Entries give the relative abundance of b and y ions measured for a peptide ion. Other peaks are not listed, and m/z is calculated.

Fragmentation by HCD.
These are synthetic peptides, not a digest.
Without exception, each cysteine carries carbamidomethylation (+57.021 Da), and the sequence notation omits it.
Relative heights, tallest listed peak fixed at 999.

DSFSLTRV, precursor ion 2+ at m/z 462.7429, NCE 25
BEGIN PEAKS
575.351	999 <y5>
361.713	539 <y6++>
488.319	420 <y4>
375.235	410 <y3>
203.066	320 <b2>
722.420	310 <y6>
350.135	80 <b3>
437.167	80 <b4>
274.187	70 <y2>
404.203	40 <b7++>
118.086	30 <y1>
405.229	20 <y7++>
807.400	20 <b7>
END PEAKS

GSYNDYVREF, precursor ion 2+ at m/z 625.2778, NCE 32
BEGIN PEAKS
942.432	999 <y7>
713.362	739 <y5>
828.389	709 <y6>
550.298	609 <y4>
451.230	589 <y3>
166.086	170 <y1>
1105.495	140 <y8>
145.061	70 <b2>
955.427	70 <b8>
537.194	40 <b5>
308.124	20 <b3>
1084.469	20 <b9>
END PEAKS

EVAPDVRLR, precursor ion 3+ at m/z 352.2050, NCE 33
BEGIN PEAKS
272.190	999 <y4++>
378.230	480 <y6++>
413.748	430 <y7++>
329.703	150 <y5++>
175.119	60 <y1>
288.203	40 <y2>
463.283	20 <y8++>
543.373	20 <y4>
658.399	20 <y5>
229.118	10 <b2>
755.452	10 <y6>
END PEAKS

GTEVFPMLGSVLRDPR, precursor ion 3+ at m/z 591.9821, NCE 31
BEGIN PEAKS
272.172	999 <y2>
288.119	90 <b3>
620.845	90 <y11++>
694.379	90 <y12++>
175.119	50 <y1>
159.076	40 <b2>
387.187	40 <b4>
743.914	40 <y13++>
808.435	40 <y14++>
572.319	10 <y10++>
END PEAKS

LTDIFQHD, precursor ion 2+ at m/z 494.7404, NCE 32
BEGIN PEAKS
271.104	999 <y2>
774.342	609 <y6>
546.231	410 <y4>
875.389	390 <y7>
215.139	310 <b2>
659.315	250 <y5>
330.166	240 <b3>
399.162	160 <y3>
443.250	10 <b4>
END PEAKS

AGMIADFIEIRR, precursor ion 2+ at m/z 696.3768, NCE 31
BEGIN PEAKS
417.253	999 <y6++>
175.119	270 <y1>
260.106	230 <b3>
444.304	140 <y3>
833.499	130 <y6>
1019.563	100 <y8>
373.190	90 <b4>
566.827	90 <y9++>
1217.635	90 <b11>
559.254	80 <b6>
632.348	70 <y10++>
474.767	60 <y7++>
510.285	60 <y8++>
948.526	60 <y7>
573.347	50 <y4>
660.858	50 <y11++>
444.228	40 <b5>
686.431	40 <y5>
706.323	40 <b7>
331.220	30 <y2>
1132.647	20 <y9>
819.407	10 <b8>
END PEAKS

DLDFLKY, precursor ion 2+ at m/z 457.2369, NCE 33
BEGIN PEAKS
310.176	999 <y2>
685.356	470 <y5>
182.081	460 <y1>
229.118	440 <b2>
344.145	380 <b3>
423.260	200 <y3>
570.329	190 <y4>
491.214	60 <b4>
END PEAKS

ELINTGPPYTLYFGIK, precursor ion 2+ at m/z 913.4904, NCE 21
BEGIN PEAKS
1198.651	999 <y10>
1199.631	779 <b11>
1255.672	759 <y11>
243.134	460 <b2>
628.330	400 <b6>
571.309	380 <b5>
735.885	260 <y13++>
792.427	250 <y14++>
1356.720	250 <y12>
1470.763	250 <y13>
599.829	240 <y10++>
356.218	220 <b3>
470.261	180 <b4>
627.350	180 <y5>
317.218	170 <y3>
464.287	160 <y4>
147.113	110 <y1>
1101.598	110 <y9>
841.482	100 <y7>
678.864	70 <y12++>
740.434	60 <y6>
260.197	20 <y2>
985.499	20 <b9>
1004.545	20 <y8>
1362.694	20 <b12>
1509.762	20 <b13>
1583.847	20 <y14>
725.383	10 <b7>
848.969	10 <y15++>
1679.868	10 <b15>
END PEAKS